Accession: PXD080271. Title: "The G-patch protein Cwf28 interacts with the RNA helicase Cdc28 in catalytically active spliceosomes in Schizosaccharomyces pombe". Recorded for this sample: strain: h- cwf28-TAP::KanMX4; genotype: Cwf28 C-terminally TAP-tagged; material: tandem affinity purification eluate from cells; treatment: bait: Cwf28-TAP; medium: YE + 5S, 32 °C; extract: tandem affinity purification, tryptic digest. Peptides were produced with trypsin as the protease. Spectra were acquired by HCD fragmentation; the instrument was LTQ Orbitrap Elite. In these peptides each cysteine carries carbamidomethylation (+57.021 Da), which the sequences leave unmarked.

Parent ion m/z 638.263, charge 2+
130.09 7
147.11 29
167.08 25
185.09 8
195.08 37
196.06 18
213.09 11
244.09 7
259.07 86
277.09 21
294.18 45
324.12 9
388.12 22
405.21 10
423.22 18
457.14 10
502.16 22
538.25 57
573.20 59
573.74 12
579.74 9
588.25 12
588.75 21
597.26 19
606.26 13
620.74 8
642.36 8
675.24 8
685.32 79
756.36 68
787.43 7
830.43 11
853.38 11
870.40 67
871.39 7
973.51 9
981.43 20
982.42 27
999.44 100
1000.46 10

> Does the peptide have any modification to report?
Yes, it bears oxidation on M2.

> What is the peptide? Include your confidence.
EM[Oxidation]ENAFDEFK
Estimated confidence: 99%

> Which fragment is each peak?
y8 (999.44), b2-H2O (259.07), y5 (685.32), y6 (756.36), y7 (870.40), b5-H2O (573.20), y4 (538.25), y2 (294.18), y1 (147.11), y8-NH3 (982.42), b4-H2O (502.16), b3-H2O (388.12), b2 (277.09), y8-H2O (981.43), y3 (423.22), prec-CH4SO²⁺ (606.26), y9²⁺ (573.74), b2-CH4SO (213.09), y3-H2O (405.21), y1-NH3 (130.09), int. EN (244.09)

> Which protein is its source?
Elongator complex protein 1 (elp1, O59704), residues 897 to 906.